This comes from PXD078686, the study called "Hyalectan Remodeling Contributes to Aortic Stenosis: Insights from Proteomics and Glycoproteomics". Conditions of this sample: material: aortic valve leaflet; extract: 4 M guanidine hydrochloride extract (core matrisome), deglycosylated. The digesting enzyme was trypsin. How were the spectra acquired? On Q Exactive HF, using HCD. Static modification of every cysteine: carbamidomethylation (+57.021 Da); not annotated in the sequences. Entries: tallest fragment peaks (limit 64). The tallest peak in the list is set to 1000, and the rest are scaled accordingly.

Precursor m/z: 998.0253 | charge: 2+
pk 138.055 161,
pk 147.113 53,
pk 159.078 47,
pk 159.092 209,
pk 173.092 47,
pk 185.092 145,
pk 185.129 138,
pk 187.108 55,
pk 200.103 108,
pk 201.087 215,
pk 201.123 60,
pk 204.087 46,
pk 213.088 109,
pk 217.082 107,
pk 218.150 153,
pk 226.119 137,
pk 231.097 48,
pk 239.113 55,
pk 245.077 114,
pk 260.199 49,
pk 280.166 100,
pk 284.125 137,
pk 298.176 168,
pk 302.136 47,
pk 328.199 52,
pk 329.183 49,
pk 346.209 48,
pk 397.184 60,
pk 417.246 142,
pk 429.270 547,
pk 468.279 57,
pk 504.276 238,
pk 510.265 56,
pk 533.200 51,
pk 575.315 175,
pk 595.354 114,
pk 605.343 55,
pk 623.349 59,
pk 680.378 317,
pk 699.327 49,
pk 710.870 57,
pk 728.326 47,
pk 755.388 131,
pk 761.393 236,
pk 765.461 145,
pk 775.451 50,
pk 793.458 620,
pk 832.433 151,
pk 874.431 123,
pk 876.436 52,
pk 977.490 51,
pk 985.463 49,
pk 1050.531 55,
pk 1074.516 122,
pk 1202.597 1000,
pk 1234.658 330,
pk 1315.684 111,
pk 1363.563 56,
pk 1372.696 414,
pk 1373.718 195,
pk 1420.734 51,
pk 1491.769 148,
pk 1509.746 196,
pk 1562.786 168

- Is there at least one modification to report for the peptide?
  None.

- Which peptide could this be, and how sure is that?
  LAVTTHGLPCLAWASAQAK
ID confidence: very high

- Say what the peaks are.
  1202.597,y11
793.458,b8
1372.696,y13
1234.658,b12
680.378,b7
504.276,y5
761.393,y7
159.092,Imm-W
1509.746,y14
575.315,y6
218.150,y2
832.433,y8
1491.769,b14
765.461,a8
417.246,y4
185.129,b2
755.388,y14^2
595.354,a6
1315.684,y12
200.103,internal-AQ
201.123,y2-17
397.184,internal-TTHG
623.349,b6
710.870,b13^2
468.279,b5-18
605.343,b6-18
1050.531,b10
239.113,internal-TH
147.113,y1
328.199,y3-18
1420.734,b13
775.451,b8-18
329.183,y3-17
699.327,internal-PCLAWA
346.209,y3
159.078,internal-AS

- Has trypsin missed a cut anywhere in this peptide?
  Zero.

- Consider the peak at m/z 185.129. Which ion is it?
  The peak at m/z 185.129 is the ion b2, which here means the first 2 residues (LA), charge 1+.

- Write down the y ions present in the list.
  y1, y2, y3, y4, y5, y6, y7, y8, y11, y12, y13 and y14.